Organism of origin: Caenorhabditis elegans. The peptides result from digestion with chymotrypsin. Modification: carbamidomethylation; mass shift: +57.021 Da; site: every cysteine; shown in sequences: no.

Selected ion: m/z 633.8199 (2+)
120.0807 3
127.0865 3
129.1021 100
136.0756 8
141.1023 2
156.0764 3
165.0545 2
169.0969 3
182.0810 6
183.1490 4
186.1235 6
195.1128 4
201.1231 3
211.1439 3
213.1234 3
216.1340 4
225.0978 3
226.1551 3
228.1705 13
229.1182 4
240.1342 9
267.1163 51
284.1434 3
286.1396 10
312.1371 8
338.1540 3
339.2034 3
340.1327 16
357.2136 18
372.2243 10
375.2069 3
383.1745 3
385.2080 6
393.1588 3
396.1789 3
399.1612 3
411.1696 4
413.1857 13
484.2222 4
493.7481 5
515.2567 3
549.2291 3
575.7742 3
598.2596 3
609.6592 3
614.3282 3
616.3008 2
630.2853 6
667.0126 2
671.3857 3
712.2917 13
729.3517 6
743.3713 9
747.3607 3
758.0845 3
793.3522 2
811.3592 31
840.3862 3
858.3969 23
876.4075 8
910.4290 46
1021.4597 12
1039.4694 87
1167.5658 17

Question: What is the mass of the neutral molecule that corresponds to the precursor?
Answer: 1265.625 Da, i.e. (m/z − 1.00728) × 2.

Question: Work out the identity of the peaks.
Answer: 1039.4694 = y9+ | 910.4290 = y8+ | 811.3592 = y7+ | 357.2136 = b3+ | 1167.5658 = y10+ | 228.1705 = b2+ | 712.2917 = y6+ | 1021.4597 = y9-H2O+ | 136.0756 = immonium Y | 182.0810 = y1+ | 229.1182 = int EV | 201.1231 = int EV-CO | 339.2034 = b3-H2O+ | 575.7742 = y10-NH3++ | 211.1439 = b2-NH3+ | 793.3522 = y7-H2O+

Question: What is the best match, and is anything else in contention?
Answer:
#1 VKEVVSRGDDY - 0.99

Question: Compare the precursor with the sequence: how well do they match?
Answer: The m/z calculates to 633.8199, so the error is +0.1 ppm.

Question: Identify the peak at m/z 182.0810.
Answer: It is y1+ at m/z 182.0810: the last residue (Y), charge 1+.

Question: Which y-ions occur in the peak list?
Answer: y1, y6, y7, y8, y9 and y10.